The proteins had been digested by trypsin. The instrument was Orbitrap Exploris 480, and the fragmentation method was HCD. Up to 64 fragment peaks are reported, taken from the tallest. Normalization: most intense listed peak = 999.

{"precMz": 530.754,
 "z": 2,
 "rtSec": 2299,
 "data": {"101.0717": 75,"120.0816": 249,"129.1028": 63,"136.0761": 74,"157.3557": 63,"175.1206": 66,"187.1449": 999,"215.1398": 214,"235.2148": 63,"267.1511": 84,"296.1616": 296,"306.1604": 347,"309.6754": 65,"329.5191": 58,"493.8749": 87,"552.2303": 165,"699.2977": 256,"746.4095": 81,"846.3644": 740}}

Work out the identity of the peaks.
ion	m/z
y1 +R	175.1206
y2 +M	306.1604
y4 +MD	552.2303
y5 +F	699.2977
y6 +F	846.3644
b2 +TI	215.1398
a2	187.1449
F immonium	120.0816

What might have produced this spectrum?
TIFFMDMR
Certainty: 0.99
Next best: none close

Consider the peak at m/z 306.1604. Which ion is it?
At m/z 306.1604: y2, corresponding to the last 2 residues (MR), charge 1+.

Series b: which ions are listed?
b2.

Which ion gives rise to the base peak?
m/z 187.1449 is assigned as a2, that is, the first 2 residues (TI), charge 1+, minus CO.

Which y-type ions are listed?
y1, y2, y4, y5 and y6.